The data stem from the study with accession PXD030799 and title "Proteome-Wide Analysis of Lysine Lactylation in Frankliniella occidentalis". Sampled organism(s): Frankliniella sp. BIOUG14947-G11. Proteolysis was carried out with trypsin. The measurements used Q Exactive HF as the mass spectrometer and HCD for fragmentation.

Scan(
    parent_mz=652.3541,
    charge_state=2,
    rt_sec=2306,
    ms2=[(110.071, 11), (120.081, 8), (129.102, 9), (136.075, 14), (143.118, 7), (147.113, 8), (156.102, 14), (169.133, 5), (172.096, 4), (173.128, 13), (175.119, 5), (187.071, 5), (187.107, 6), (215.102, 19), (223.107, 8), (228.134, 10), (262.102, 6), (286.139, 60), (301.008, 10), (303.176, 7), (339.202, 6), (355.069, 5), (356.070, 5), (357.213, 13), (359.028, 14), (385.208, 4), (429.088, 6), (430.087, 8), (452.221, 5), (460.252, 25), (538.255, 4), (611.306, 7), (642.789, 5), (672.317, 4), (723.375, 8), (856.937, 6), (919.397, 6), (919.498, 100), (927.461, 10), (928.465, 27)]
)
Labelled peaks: 175.119 = y1 +R; 452.221 = y4 +YGG; 723.375 = y6 +AK[Lactyl]; 919.498 = y8 +PV; 460.252 = y8++; 215.102 = b2 +VD; 286.139 = b3 +A; 385.208 = b4 +V; 187.107 = a2; 357.213 = a4; 187.071 = internal DA; 136.075 = Y immonium
Interpretation: VDAVPVAK[Lactyl]YGGR
Confidence in the match: 85%
Modifications: lactylation on K8
Formula: C58H94N16O18
Calculated monoisotopic mass: 1302.6932 Da
Protein match: Isocitrate dehydrogenase [NAD] subunit gamma, mitochondrial isoform X1 (LOC113214657, A0A6J1TAN5)
Position in protein: 45-56